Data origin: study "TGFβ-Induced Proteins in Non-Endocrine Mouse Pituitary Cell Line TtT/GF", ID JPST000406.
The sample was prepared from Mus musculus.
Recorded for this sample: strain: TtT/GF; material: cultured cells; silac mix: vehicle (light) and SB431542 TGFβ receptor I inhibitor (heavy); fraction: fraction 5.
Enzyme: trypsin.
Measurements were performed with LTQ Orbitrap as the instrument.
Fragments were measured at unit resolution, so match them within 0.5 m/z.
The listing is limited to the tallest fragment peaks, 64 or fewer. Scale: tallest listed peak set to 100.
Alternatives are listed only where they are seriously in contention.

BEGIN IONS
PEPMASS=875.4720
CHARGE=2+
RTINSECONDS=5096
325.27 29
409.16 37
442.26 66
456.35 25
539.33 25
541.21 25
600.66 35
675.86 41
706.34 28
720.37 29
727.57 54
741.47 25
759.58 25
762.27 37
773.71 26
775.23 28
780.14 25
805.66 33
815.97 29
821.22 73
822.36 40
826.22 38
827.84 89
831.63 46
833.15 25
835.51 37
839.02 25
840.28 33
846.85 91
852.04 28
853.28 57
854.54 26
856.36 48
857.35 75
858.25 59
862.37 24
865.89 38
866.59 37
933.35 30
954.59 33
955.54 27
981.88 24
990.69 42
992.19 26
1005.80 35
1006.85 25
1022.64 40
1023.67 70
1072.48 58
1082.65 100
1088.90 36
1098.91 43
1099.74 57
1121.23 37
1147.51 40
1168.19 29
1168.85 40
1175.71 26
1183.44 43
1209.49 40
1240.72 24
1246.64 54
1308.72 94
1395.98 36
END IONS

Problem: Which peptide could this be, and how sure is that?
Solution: LIQQVAQEIWVC(+57.02)EK(+6.02)
Probability: 99%

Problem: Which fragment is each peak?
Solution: y3 (442.26); y4 (541.21); y5 (727.57); y6 (840.28); y9 (1168.85); y11 (1395.98); b9 (1023.67); b11 (1308.72); precursor-H2O++ (866.59)

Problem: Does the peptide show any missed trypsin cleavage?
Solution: No missed cleavages.